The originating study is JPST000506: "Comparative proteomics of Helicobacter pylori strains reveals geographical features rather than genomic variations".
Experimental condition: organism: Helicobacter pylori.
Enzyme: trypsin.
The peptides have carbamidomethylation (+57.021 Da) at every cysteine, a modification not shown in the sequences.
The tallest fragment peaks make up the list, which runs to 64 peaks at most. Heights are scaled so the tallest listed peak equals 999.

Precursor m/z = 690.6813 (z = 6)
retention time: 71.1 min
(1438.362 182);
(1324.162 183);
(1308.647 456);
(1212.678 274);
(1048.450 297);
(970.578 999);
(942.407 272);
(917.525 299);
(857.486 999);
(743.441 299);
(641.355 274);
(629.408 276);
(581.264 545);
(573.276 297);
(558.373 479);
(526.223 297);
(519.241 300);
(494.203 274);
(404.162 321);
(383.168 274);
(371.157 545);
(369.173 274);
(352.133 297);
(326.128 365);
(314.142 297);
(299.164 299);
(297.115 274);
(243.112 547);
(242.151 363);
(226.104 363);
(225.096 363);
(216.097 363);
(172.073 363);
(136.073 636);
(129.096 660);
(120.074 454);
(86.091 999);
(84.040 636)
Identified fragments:
m/z 558.373: y5
m/z 629.408: y6
m/z 743.441: y7
m/z 857.486: y8
m/z 970.578: y9
m/z 172.073: b2
m/z 243.112: b3
m/z 1212.678: y22-H2O^2
m/z 225.096: b3-H2O
m/z 136.073: immonium Y
Best candidate: NGASGTSDATGQNGQTYSQSAIQYLQGQQNILNNAANLLK
Posterior probability: 60%
Could also be: none found